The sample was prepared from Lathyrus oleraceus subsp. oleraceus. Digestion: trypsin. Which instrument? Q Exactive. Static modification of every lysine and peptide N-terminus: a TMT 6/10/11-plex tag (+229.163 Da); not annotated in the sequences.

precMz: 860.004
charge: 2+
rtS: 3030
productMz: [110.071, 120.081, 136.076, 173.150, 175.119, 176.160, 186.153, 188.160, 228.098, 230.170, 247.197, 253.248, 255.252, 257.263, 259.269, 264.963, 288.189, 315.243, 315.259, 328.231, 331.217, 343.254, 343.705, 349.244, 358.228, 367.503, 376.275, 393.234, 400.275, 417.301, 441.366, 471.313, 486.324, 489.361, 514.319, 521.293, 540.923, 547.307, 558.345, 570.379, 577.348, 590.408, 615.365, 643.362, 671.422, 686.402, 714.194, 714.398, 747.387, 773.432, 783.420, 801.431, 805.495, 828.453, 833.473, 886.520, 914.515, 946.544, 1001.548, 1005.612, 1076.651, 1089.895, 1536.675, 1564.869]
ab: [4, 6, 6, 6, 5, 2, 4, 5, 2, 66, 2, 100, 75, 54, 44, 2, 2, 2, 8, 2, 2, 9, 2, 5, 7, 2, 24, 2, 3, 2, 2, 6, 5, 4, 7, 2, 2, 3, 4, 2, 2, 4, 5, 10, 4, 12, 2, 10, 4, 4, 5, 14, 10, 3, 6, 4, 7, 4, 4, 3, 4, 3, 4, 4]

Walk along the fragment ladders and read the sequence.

A precursor at m/z 860.004 with charge 2+ means a neutral mass of 1717.993 Da.

y ions read from the C-terminal end; the starting point is water plus a proton (19.018):
y1 376.275: +357.257 = K(+229.16)
y2 489.361: +113.086 = L/I
y3 590.408: +101.047 = T
y5 805.495: +215.087 = a gap that could be N + T, or Q + S
y7 1005.612: +200.117 = a gap that could be L/I + S, or T + V
y8 1076.651: +71.039 = A
From the last y ion up to MH+: 642.35 = a gap, left open

b ions in order from the N-terminus, measured from a proton (1.007):
b1 343.254: +342.247 = L/I with the terminal +229.16
b2 400.275: +57.021 = G
b3 514.319: +114.044 = N
b4 643.362: +129.043 = E
b5 714.398: +71.036 = A
b6 801.431: +87.033 = S
b7 914.515: +113.084 = L/I
b8 1001.548: +87.033 = S

b 1001.548 plus y 590.408 differs from the neutral mass plus two protons by 128.05 = Q

So the match is LGNEASISQTIK, and its mass works out to 1717.998 Da. The ladders do not distinguish L from I.

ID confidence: near certain
Interpreted peaks: 376.28 (y1); 489.36 (y2); 590.41 (y3); 805.50 (y5); 1005.61 (y7); 1076.65 (y8); 343.25 (b1); 400.28 (b2); 514.32 (b3); 643.36 (b4); 714.40 (b5); 801.43 (b6); 914.52 (b7); 1001.55 (b8); 783.42 (b6-H2O); 315.26 (a1); 486.32 (a3); 615.37 (a4); 686.40 (a5); 773.43 (a6); 886.52 (a7); 230.17 (intact tag)